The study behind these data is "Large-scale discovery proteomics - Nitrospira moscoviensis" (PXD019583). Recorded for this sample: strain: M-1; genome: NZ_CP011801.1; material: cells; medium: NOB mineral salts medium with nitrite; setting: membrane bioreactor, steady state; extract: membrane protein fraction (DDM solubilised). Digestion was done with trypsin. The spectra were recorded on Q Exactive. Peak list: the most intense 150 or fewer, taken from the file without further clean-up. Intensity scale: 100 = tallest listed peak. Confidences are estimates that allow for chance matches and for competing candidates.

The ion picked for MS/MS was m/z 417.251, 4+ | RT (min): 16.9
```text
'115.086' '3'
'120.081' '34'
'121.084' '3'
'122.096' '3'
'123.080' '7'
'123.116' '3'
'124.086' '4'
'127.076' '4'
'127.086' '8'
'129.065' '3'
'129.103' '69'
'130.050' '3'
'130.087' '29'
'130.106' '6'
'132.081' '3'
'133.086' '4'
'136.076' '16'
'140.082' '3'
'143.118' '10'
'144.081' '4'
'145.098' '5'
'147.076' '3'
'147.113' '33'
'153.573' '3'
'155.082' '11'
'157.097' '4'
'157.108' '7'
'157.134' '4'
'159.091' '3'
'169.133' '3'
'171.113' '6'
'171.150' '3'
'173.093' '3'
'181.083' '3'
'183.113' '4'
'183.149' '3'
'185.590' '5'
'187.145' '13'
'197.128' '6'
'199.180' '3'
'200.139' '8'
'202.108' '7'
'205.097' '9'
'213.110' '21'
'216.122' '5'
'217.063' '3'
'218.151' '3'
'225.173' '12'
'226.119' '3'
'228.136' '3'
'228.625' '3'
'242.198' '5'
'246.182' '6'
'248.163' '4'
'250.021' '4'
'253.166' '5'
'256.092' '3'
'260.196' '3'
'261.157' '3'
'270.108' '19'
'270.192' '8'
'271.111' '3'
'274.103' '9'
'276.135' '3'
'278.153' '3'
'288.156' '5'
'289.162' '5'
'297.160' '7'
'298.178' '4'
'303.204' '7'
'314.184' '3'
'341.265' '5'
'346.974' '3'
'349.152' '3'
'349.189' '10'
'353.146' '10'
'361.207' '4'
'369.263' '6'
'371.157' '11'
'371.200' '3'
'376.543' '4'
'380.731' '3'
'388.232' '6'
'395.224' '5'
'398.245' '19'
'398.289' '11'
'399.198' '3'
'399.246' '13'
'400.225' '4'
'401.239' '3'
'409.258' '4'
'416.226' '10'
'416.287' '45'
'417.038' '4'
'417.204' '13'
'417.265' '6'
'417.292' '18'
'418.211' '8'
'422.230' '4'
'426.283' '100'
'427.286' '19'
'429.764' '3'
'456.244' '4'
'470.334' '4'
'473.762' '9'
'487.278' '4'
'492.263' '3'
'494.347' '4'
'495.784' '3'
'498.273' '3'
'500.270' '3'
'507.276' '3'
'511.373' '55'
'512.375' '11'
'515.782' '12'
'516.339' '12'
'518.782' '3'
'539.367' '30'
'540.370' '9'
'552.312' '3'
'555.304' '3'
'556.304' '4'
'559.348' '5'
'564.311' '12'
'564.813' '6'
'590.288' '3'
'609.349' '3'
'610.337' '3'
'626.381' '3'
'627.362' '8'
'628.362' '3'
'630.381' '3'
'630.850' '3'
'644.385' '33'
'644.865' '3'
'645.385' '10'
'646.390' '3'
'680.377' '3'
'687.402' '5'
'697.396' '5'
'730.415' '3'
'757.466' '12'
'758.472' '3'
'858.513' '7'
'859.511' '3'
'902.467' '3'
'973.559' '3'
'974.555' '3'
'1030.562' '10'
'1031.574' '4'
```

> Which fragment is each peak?
m/z 127.086: b_2-NH3^2
m/z 129.103: y_1-H2O
m/z 130.087: y_1-NH3
m/z 130.106: y_1-H2O+i
m/z 147.113: y_1
m/z 242.198: a_2
m/z 253.166: b_2-NH3
m/z 256.092: int GDT-H2O
m/z 261.157: y_2
m/z 270.108: int PGD
m/z 270.192: b_2
m/z 271.111: int PGD+i
m/z 274.103: int GDT
m/z 314.184: y_5-NH3^2
m/z 341.265: a_3
m/z 369.263: b_3
m/z 371.157: int PGDT
m/z 376.543: y_10^3
m/z 398.289: a_4
m/z 399.246: y_3-H2O
m/z 400.225: y_3-NH3
m/z 409.258: b_4-NH3
m/z 426.283: b_4
m/z 427.286: b_4+i
m/z 429.764: y_7^2
m/z 487.278: y_8^2
m/z 507.276: y_9-NH3^2
m/z 511.373: a_5
m/z 512.375: a_5+i
m/z 515.782: y_9^2
m/z 539.367: b_5
m/z 540.370: b_5+i
m/z 555.304: y_10-H2O^2
m/z 564.311: y_10^2
m/z 564.813: y_10^2+i
m/z 627.362: y_5-NH3
m/z 628.362: y_5-NH3+i
m/z 644.385: y_5
m/z 645.385: y_5+i
m/z 646.390: y_5+2i
m/z 757.466: y_6
m/z 758.472: y_6+i
m/z 858.513: y_7
m/z 859.511: y_7+i
m/z 973.559: y_8
m/z 974.555: y_8+i
m/z 1030.562: y_9
m/z 1031.574: y_9+i

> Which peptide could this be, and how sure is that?
RIVGLPGDTIQVRNK (confidence 0.99)

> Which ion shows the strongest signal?
What appears at m/z 426.283 is b_4, namely the first 4 residues (RIVG), charge 1+.

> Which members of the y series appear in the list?
y1, y2, y5, y6, y7, y8, y9 and y10.